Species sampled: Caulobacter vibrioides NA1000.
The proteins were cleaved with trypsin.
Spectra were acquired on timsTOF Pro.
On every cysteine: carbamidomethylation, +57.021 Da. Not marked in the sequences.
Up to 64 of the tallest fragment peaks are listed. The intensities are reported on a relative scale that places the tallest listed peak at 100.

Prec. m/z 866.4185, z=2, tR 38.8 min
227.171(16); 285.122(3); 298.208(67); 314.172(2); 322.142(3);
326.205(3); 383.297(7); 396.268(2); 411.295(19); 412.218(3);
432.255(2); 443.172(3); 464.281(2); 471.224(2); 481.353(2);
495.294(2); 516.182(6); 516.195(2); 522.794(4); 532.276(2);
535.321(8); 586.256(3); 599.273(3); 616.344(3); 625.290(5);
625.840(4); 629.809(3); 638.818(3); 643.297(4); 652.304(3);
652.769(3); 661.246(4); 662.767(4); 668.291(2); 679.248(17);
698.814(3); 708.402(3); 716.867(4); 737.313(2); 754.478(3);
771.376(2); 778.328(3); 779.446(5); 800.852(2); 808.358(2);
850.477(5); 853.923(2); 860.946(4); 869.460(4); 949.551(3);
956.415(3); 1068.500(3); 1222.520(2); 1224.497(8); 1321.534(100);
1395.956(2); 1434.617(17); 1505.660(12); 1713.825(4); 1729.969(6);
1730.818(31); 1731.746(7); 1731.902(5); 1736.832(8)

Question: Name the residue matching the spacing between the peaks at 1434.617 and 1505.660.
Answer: The match is alanine (A): gap 71.043, residue mass 71.037.

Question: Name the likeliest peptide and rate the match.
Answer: LIALPDETTVYCAHE
Reliability: 0.99

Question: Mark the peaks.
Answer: 285.12 (y2) | 516.18 (y4) | 679.25 (y5) | 778.33 (y6) | 1224.50 (y10) | 1321.53 (y11) | 1434.62 (y12) | 1505.66 (y13) | 227.17 (b2) | 298.21 (b3) | 411.30 (b4) | 661.25 (y5-H2O)

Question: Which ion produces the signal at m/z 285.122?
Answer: m/z 285.122 = y2; the last 2 residues (HE), charge 1+.

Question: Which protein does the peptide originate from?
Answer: Hydroxyacylglutathione hydrolase (gloB, A0A0H3C4Z8), residues 157 to 171.